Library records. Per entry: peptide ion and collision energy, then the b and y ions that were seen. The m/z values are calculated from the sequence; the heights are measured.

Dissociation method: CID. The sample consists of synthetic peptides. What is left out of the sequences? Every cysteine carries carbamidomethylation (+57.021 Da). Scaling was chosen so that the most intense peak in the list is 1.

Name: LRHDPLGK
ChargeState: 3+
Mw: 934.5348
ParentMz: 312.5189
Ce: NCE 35
peaks:
  - [204.134, 0.08, "y2+"]
  - [207.639, 0.15, "y4++"]
  - [261.643, 1.00, "b4++"]
  - [265.153, 0.05, "y5++"]
  - [270.192, 0.03, "b2+"]
  - [317.218, 0.01, "y3+"]
  - [333.682, 0.02, "y6++"]
  - [366.711, 0.03, "b6++"]
  - [395.222, 0.03, "b7++"]
  - [407.251, 0.05, "b3+"]
  - [414.271, 0.42, "y4+"]
  - [522.278, 0.06, "b4+"]
  - [529.298, 0.01, "y5+"]

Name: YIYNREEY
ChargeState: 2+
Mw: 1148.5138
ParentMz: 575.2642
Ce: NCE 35
peaks:
  - [182.081, 0.17, "y1+"]
  - [277.155, 0.18, "b2+"]
  - [311.124, 0.02, "y2+"]
  - [420.206, 0.04, "b6++"]
  - [437.190, 0.03, "y6++"]
  - [440.166, 0.03, "y3+"]
  - [484.727, 1.00, "b7++"]
  - [493.733, 0.03, "y7++"]
  - [554.261, 0.02, "b4+"]
  - [596.267, 0.02, "y4+"]
  - [710.310, 0.10, "y5+"]
  - [839.405, 0.07, "b6+"]
  - [873.374, 0.64, "y6+"]
  - [968.447, 0.33, "b7+"]
  - [986.458, 0.01, "y7+"]

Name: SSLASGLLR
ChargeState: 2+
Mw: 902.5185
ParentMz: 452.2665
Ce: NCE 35
peaks:
  - [175.119, 0.23, "y1+"]
  - [288.203, 0.38, "y2+"]
  - [359.193, 0.56, "b4+"]
  - [365.235, 0.37, "y7++"]
  - [401.287, 0.08, "y3+"]
  - [408.751, 0.04, "y8++"]
  - [446.225, 0.10, "b5+"]
  - [458.309, 0.58, "y4+"]
  - [503.246, 0.03, "b6+"]
  - [545.341, 1.00, "y5+"]
  - [616.378, 0.99, "y6+"]
  - [729.462, 0.48, "y7+"]

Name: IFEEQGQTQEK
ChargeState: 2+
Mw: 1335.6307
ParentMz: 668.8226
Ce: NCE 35
peaks:
  - [261.160, 0.26, "b2+"]
  - [276.155, 0.08, "y2+"]
  - [390.202, 0.16, "b3+"]
  - [404.214, 0.11, "y3+"]
  - [409.704, 0.03, "y7++"]
  - [474.225, 0.02, "y8++"]
  - [505.262, 0.45, "y4+"]
  - [519.245, 0.25, "b4+"]
  - [538.746, 0.24, "y9++"]
  - [612.281, 0.31, "y10++"]
  - [633.320, 0.16, "y5+"]
  - [647.304, 0.32, "b5+"]
  - [690.342, 1.00, "y6+"]
  - [704.325, 0.04, "b6+"]
  - [818.400, 0.45, "y7+"]
  - [832.384, 0.24, "b7+"]
  - [933.431, 0.06, "b8+"]
  - [947.443, 0.55, "y8+"]
  - [1061.490, 0.11, "b9+"]
  - [1076.485, 0.87, "y9+"]
  - [1190.532, 0.16, "b10+"]
  - [1223.554, 0.05, "y10+"]

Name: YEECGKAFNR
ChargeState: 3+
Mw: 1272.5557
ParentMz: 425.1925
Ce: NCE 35
peaks:
  - [289.162, 0.01, "y2+"]
  - [293.113, 0.15, "b2+"]
  - [346.696, 0.03, "y6++"]
  - [419.674, 0.07, "b7++"]
  - [436.230, 0.03, "y3+"]
  - [491.232, 1.00, "y8++"]
  - [507.267, 0.06, "y4+"]
  - [555.753, 0.41, "y9++"]

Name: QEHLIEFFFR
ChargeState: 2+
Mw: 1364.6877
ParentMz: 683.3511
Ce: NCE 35
peaks:
  - [258.108, 0.02, "b2+"]
  - [322.187, 0.07, "y2+"]
  - [395.167, 0.07, "b3+"]
  - [469.256, 0.12, "y3+"]
  - [508.251, 0.07, "b4+"]
  - [554.801, 1.00, "y8++"]
  - [616.324, 0.30, "y4+"]
  - [619.322, 0.04, "y9++"]
  - [621.336, 0.11, "b5+"]
  - [745.367, 0.56, "y5+"]
  - [750.378, 0.07, "b6+"]
  - [858.451, 0.67, "y6+"]
  - [897.446, 0.03, "b7+"]
  - [971.535, 0.27, "y7+"]
  - [1044.515, 0.03, "b8+"]
  - [1108.594, 0.28, "y8+"]
  - [1191.583, 0.01, "b9+"]

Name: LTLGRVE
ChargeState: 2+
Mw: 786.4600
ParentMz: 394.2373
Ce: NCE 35
peaks:
  - [148.060, 0.02, "y1+"]
  - [215.139, 0.44, "b2+"]
  - [247.129, 0.01, "y2+"]
  - [287.171, 0.10, "y5++"]
  - [320.711, 0.01, "b6++"]
  - [328.223, 0.01, "b3+"]
  - [337.695, 0.03, "y6++"]
  - [385.245, 0.71, "b4+"]
  - [460.251, 0.25, "y4+"]
  - [541.346, 0.03, "b5+"]
  - [573.336, 1.00, "y5+"]
  - [640.414, 0.03, "b6+"]
  - [674.383, 0.07, "y6+"]

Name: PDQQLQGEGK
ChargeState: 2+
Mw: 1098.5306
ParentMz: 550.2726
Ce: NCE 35
peaks:
  - [204.134, 0.37, "y2+"]
  - [213.087, 0.33, "b2+"]
  - [316.174, 0.03, "y6++"]
  - [333.177, 0.10, "y3+"]
  - [341.146, 0.33, "b3+"]
  - [390.198, 1.00, "y4+"]
  - [444.233, 0.17, "y8++"]
  - [469.204, 0.47, "b4+"]
  - [501.746, 0.40, "y9++"]
  - [518.257, 0.90, "y5+"]
  - [582.288, 0.30, "b5+"]
  - [631.341, 0.77, "y6+"]
  - [710.347, 0.37, "b6+"]
  - [759.400, 0.47, "y7+"]
  - [767.368, 0.07, "b7+"]
  - [887.458, 0.57, "y8+"]
  - [896.411, 0.47, "b8+"]
  - [953.432, 0.17, "b9+"]
  - [1002.485, 0.53, "y9+"]

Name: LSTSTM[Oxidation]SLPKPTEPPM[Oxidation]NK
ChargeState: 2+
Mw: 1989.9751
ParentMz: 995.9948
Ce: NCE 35
peaks:
  - [602.297, 1.00, "y5+"]
  - [801.897, 0.10, "y14++"]
  - [837.402, 0.10, "b8+"]
  - [845.413, 0.05, "y15++"]
  - [865.921, 0.15, "b16++"]
  - [895.937, 0.10, "y16++"]
  - [929.440, 0.45, "y8+"]
  - [934.455, 0.05, "b9+"]
  - [939.453, 0.05, "y17++"]
  - [1154.587, 1.00, "y10+"]
  - [1267.672, 0.05, "y11+"]
  - [1354.703, 0.10, "y12+"]
  - [1389.693, 0.90, "b13+"]

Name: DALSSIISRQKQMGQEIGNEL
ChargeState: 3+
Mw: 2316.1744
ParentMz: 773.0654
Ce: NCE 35
peaks:
  - [300.155, 0.01, "b3+"]
  - [432.209, 0.07, "y4+"]
  - [545.293, 0.08, "y5+"]
  - [587.304, 0.03, "b6+"]
  - [600.341, 0.03, "b11++"]
  - [623.808, 0.01, "y11++"]
  - [664.370, 0.08, "b12++"]
  - [674.336, 0.06, "y6+"]
  - [687.838, 0.02, "y12++"]
  - [700.388, 0.04, "b7+"]
  - [729.890, 0.87, "b13++"]
  - [758.401, 0.06, "b14++"]
  - [787.420, 0.02, "b8+"]
  - [802.394, 0.01, "y7+"]
  - [809.404, 0.05, "y14++"]
  - [822.430, 0.21, "b15++"]
  - [859.416, 0.06, "y8+"]
  - [865.946, 0.10, "y15++"]
  - [886.952, 0.34, "b16++"]
  - [922.488, 0.04, "y16++"]
  - [943.521, 1.00, "b9+"]
  - [966.004, 0.07, "y17++"]
  - [972.004, 0.13, "b18++"]
  - [990.456, 0.03, "y9+"]
  - [1009.520, 0.17, "y18++"]
  - [1029.026, 0.25, "b19++"]
  - [1066.062, 0.04, "y19++"]
  - [1071.579, 0.04, "b10+"]
  - [1093.547, 0.38, "b20++"]
  - [1118.515, 0.02, "y10+"]

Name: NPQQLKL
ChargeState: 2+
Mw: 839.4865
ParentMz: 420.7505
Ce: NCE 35
peaks:
  - [132.102, 0.14, "y1+"]
  - [212.103, 0.04, "b2+"]
  - [260.197, 0.33, "y2+"]
  - [315.203, 0.11, "y5++"]
  - [340.162, 0.09, "b3+"]
  - [355.203, 0.53, "b6++"]
  - [363.729, 1.00, "y6++"]
  - [373.281, 0.15, "y3+"]
  - [468.220, 0.07, "b4+"]
  - [501.340, 0.16, "y4+"]
  - [581.304, 0.52, "b5+"]
  - [629.398, 0.12, "y5+"]
  - [709.399, 0.28, "b6+"]
  - [726.451, 0.05, "y6+"]

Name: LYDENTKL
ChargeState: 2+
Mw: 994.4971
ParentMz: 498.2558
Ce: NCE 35
peaks:
  - [260.197, 0.02, "y2+"]
  - [277.155, 0.28, "b2+"]
  - [361.245, 0.03, "y3+"]
  - [392.182, 0.07, "b3+"]
  - [432.709, 0.08, "b7++"]
  - [441.714, 0.29, "y7++"]
  - [475.287, 0.14, "y4+"]
  - [521.224, 0.02, "b4+"]
  - [604.330, 0.07, "y5+"]
  - [635.267, 0.01, "b5+"]
  - [719.357, 1.00, "y6+"]
  - [736.315, 0.06, "b6+"]
  - [864.410, 0.10, "b7+"]
  - [882.420, 0.13, "y7+"]